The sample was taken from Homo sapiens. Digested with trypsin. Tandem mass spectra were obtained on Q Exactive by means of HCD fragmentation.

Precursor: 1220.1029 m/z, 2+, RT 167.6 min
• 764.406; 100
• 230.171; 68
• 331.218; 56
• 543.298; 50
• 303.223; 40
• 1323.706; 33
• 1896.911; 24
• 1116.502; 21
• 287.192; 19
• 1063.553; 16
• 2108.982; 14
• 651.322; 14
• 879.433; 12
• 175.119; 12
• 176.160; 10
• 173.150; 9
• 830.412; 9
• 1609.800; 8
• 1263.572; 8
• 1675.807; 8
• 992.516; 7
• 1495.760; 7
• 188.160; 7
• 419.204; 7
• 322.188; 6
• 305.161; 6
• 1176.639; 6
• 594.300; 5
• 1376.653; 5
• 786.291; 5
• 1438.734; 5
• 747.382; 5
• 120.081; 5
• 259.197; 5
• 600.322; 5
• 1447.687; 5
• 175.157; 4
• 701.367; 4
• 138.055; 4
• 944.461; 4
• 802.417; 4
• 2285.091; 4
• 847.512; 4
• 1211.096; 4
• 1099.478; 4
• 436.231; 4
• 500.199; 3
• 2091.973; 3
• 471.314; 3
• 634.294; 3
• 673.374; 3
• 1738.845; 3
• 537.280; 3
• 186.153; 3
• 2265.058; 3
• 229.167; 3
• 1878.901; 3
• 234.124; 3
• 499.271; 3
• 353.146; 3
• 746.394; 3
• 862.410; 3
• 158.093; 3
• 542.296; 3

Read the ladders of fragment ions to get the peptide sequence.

Charge 2+ and m/z 1220.1029 put the neutral mass of the precursor at 2438.191 Da.

Starting from water plus a proton (19.018), the y series reads from the C-terminus:
y1 175.119: +156.101 = R
y2 322.188: +147.069 = F
y3 436.231: +114.043 = N
y4 537.280: +101.049 = T
y5 594.300: +57.020 = G
y6 651.322: +57.022 = G
y7 764.406: +113.084 = L/I
y8 879.433: +115.027 = D
y9 992.516: +113.083 = L/I
y10 1063.553: +71.037 = A
y11 1176.639: +113.086 = L/I
y12 1323.706: +147.067 = F
y13 1438.734: +115.028 = D
y14 1495.760: +57.026 = G
y15 1609.800: +114.040 = N
y16 1738.845: +129.045 = E
y18 1896.911: +158.066 = maybe A + S, or G + T; order not shown
y20 2108.982: +212.071 = maybe D + P; order not shown
From the last y ion up to MH+: 330.22 = T with the terminal +229.16

b series, read from the N-terminus, beginning at a proton (1.007):
b1 331.218: +330.211 = T with the terminal +229.16
b3 543.298: +212.080 = maybe D + P; order not shown
b4 600.322: +57.024 = G
b5 701.367: +101.045 = T
b6 830.412: +129.045 = E
b7 944.461: +114.049 = N
b9 1116.502: +172.041 = maybe D + G; order not shown
b10 1263.572: +147.070 = F
b11 1376.653: +113.081 = L/I
b12 1447.687: +71.034 = A
b14 1675.807: +228.120 = maybe D + L/I, or E + V; order not shown

That gives [TMT6plex]-T<gap 212.080>GTENGDFLALDLGGTNFR; these steps do not settle the rest. Any L could be I.

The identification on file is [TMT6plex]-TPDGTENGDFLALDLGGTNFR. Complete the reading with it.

- PD: calculated 212.080, observed 212.080
The whole peptide comes to 2438.192 Da, against 2438.191 measured.

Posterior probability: 0.99
Ions assigned: imm(F) = 120.081, y(1)-NH3 = 158.093, y(1) = 175.119, tag ion = 230.171, a(1) = 303.223, y(2)-NH3 = 305.161, y(2) = 322.188, b(1) = 331.218, y(3)-NH3 = 419.204, y(3) = 436.231, int PDGTE = 500.199, y(4) = 537.280, b(3) = 543.298, y(5) = 594.300, b(4) = 600.322, y(6)-NH3 = 634.294, y(6) = 651.322, a(5) = 673.374, b(5) = 701.367, y(7)-H2O = 746.394, y(7)-NH3 = 747.382, y(7) = 764.406, a(6) = 802.417, b(6) = 830.412, y(8)-NH3 = 862.410, y(8) = 879.433, b(7) = 944.461, y(9) = 992.516, y(10) = 1063.553, b(9)-NH3 = 1099.478, b(9) = 1116.502, y(11) = 1176.639, p-H2O++ = 1211.096, b(10) = 1263.572, y(12) = 1323.706, b(11) = 1376.653, y(13) = 1438.734, b(12) = 1447.687, y(14) = 1495.760, y(15) = 1609.800, b(14) = 1675.807, y(16) = 1738.845, y(18)-H2O = 1878.901, y(18) = 1896.911, y(20)-NH3 = 2091.973, y(20) = 2108.982